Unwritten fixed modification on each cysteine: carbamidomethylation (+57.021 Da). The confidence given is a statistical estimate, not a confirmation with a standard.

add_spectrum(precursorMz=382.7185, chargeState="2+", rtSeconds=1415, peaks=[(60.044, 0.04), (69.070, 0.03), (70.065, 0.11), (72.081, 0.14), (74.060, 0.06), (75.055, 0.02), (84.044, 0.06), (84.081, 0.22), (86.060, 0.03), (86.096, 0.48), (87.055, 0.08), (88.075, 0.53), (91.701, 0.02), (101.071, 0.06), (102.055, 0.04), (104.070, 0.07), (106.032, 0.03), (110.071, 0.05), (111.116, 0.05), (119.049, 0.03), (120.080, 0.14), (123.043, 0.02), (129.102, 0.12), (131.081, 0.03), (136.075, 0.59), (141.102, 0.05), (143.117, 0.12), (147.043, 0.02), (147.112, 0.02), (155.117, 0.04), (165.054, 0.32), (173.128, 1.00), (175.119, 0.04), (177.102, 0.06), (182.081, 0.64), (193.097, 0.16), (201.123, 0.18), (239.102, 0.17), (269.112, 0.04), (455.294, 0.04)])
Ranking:
* KALAAAGY [possible, 50%]
Observed mass: 763.422 Da
Fragment assignments:
182.08 → y1
239.10 → y2
455.29 → b5
84.08 → imm(K-17)
86.10 → imm(L/I)
136.08 → imm(Y)

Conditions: Runs compare knockout and wild-type samples across two acquisition batches. The later batch pairs liver and lung samples from individual knockout and wild-type animals; the earlier batch splits samples into H and L groups. The enzyme used for digestion was trypsin. Fragmentation mode: HCD.